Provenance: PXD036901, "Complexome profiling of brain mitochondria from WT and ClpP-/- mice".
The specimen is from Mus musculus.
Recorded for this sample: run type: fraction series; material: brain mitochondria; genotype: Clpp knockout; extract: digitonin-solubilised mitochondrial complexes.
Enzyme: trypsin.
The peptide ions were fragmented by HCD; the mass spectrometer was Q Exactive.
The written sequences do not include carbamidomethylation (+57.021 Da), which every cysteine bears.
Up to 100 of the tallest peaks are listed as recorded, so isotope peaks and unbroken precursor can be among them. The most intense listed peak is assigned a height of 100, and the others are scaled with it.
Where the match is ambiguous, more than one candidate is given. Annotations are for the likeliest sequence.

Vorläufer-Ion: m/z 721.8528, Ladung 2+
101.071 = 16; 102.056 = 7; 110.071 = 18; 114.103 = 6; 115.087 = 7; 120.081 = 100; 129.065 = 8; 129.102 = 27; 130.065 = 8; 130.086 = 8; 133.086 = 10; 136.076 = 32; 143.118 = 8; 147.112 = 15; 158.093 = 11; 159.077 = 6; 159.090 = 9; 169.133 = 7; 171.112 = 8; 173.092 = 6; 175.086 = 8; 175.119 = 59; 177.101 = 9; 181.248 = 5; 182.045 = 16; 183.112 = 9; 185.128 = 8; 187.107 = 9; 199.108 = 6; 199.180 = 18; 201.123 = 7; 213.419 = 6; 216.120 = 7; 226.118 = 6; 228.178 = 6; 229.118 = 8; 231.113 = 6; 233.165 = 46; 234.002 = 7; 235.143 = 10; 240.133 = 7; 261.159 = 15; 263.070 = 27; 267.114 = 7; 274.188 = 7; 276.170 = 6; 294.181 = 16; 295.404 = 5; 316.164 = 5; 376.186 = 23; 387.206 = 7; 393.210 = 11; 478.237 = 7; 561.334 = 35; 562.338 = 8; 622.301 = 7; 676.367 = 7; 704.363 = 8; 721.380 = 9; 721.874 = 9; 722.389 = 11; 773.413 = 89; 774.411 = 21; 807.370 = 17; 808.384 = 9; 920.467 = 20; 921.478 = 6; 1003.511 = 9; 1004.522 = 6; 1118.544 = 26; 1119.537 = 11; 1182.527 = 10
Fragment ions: 175.119 is y1 +R, 274.188 is y2 +V, 561.334 is y5 +SSL, 676.367 is y6 +D, 773.413 is y7 +P, 387.206 is y7^2, 920.467 is y8 +F, 1182.527 is y10 +DM(ox), 261.159 is b2 +FI, 376.186 is b3 +D, 158.093 is y1-NH3, 1118.544 is y10-CH4SO, 233.165 is a2, 183.112 is int SL-H2O, 201.123 is int SL, 229.118 is int ID, 263.070 is int DM(ox), 120.081 is immonium F, 562.338 is y5+i, 774.411 is y7+i, 921.478 is y8+i
Assignment: FIDM(ox)FPDSSLVR - 0.99
PTMs: oxidation on M4; Chemical formula: C65H99N15O20S; Share of listed intensity explained: 52%; Bond coverage: 8 of 11; Protein match: ATP-dependent RNA helicase SUPV3L1, mitochondrial (Supv3l1, Q80YD1); Residues: 645-656; Residues whose order the peaks leave open: F1-I2, S8-L10